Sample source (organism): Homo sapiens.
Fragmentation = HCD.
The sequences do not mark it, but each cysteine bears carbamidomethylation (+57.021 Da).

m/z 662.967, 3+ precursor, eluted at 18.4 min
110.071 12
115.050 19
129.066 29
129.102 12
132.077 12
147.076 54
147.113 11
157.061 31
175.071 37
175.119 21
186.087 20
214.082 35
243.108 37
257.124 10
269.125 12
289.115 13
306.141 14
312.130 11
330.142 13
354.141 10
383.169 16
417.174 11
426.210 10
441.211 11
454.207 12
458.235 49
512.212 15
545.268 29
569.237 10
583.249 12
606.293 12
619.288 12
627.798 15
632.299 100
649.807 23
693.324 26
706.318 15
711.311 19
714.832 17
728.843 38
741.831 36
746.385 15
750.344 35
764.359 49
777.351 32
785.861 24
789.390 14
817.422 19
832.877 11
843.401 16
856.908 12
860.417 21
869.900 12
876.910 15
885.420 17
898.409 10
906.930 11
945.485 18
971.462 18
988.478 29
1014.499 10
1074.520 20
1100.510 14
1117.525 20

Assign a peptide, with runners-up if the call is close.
{"SSGGQAASSHEQAR(cit)SSPGER": "highly likely"}

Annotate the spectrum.
y1: 175.119
y4: 458.235
y5: 545.268
y6: 632.299
y7: 789.390
y8: 860.417
y9: 988.478
y10: 1117.525
y11^2: 627.798
y13^2: 714.832
y14^2: 750.344
y15^2: 785.861
b2: 175.071
b4: 289.115
b5: 417.174
y4-NH3: 441.211
y8-NH3: 843.401
y9-NH3: 971.462
y10-NH3: 1100.510
y11-NH3^2: 619.288
y13-NH3^2: 706.318
y14-NH3^2: 741.831
y15-NH3^2: 777.351
y17-NH3^2: 869.900
y18-NH3^2: 898.409
b2-H2O: 157.061
b3-H2O: 214.082
a2: 147.076
internal GG: 115.050
internal GQ: 186.087
internal GGQ: 243.108
internal GQA: 257.124
internal SSH: 312.130
internal SGGQ: 330.142
internal SHE: 354.141
internal ASSH: 383.169
H immonium: 110.071

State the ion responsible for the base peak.
At m/z 632.299 the ion is y6, which denotes the last 6 residues (SSPGER), charge 1+.

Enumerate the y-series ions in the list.
y1, y4, y5, y6, y7, y8, y9, y10, y11, y13, y14 and y15.